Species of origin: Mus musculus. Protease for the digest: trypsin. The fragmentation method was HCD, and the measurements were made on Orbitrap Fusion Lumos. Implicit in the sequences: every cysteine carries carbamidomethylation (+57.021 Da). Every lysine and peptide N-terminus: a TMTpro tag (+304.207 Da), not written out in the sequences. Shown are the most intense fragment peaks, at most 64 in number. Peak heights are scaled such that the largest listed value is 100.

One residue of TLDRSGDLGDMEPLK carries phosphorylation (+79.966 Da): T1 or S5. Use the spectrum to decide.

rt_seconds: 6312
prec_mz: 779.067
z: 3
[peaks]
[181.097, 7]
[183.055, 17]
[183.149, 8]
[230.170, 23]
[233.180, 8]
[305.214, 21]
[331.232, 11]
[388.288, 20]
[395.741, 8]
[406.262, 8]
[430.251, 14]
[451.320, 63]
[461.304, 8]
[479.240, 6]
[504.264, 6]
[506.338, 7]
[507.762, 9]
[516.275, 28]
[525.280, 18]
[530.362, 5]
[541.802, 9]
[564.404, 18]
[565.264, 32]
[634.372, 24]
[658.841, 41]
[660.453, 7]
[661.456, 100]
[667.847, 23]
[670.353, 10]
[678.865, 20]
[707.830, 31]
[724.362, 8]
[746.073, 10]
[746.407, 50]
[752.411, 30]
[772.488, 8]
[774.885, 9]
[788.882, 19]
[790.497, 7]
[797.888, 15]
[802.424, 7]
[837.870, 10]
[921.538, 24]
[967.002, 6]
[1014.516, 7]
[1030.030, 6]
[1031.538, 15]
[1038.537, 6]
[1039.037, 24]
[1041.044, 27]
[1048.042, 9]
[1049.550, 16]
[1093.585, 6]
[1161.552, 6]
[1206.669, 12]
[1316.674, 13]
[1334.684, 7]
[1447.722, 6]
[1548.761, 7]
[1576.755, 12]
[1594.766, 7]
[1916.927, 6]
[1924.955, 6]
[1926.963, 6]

The site is S5: TLDRS(+79.97)GDLGDMEPLK. The signal assigned to b4²⁺ at 395.741, b1 at 406.262 and b3 at 634.372 is compatible with S5 and not with T1.

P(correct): 99%
Fragment matches: y3 661.456, y1 451.320, precursor-H3PO4³⁺ 746.407, b10-H3PO4²⁺ 658.841, b7²⁺ 565.264, b10²⁺ 707.830, b7-H3PO4²⁺ 516.275, b3 634.372, y5 921.538, intact tag 305.214, b12-H3PO4²⁺ 788.882, y2 564.404, b7-H3PO4 1031.538, b5-H3PO4²⁺ 430.251, b10-H3PO4 1316.674, y8 1206.669, b12-H3PO4 1576.755, y3²⁺ 331.232, b12²⁺ 837.870, b4²⁺ 395.741, b11-H3PO4²⁺ 724.362, b1 406.262, y4-H2O 772.488, y4 790.497, y12-H3PO4²⁺ 802.424, y7 1093.585, b5²⁺ 479.240, b11-H3PO4 1447.722